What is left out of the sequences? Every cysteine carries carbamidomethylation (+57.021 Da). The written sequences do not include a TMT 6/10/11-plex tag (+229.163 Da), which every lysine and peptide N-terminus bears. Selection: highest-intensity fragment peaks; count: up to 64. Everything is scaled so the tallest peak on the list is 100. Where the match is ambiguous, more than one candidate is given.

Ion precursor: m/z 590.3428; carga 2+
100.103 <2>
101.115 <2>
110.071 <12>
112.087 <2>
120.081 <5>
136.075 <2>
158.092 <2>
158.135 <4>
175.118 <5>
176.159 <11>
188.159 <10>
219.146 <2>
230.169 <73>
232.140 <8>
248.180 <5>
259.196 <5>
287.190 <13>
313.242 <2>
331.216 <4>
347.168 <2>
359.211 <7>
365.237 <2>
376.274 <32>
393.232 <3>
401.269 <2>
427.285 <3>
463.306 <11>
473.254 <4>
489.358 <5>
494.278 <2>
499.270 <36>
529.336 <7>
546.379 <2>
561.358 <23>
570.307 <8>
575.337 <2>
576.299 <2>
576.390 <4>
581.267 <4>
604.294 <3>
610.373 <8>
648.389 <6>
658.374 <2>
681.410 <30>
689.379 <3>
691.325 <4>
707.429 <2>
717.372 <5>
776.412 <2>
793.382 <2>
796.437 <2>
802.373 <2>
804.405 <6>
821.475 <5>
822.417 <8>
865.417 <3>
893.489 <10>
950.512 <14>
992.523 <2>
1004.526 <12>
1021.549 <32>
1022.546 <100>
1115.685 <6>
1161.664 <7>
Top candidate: GPDAFSK (confidence 99%)
Mods: only the fixed ones | Formula: C48[13C]8H88N10[15N]2O15 | Precursor error: +0.8 ppm | Share of listed intensity explained: 41% | Protein's organism: Nematostella vectensis | Observed mass: 1178.671 Da
Peak identities: 376.274 [y1], 463.306 [y2], 610.373 [y3], 681.410 [y4], 796.437 [y5], 893.489 [y6], 287.190 [b1], 499.270 [b3], 570.307 [b4], 717.372 [b5], 804.405 [b6], 259.196 [a1], 689.379 [a5], 776.412 [a6], 120.081 [immonium F], 230.169 [intact tag]

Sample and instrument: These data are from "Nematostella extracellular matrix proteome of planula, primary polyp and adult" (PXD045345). organism=Nematostella vectensis. Sample conditions: material: decellularized mesoglea (extracellular matrix). Proteolysis: trypsin. Instrument = Q Exactive.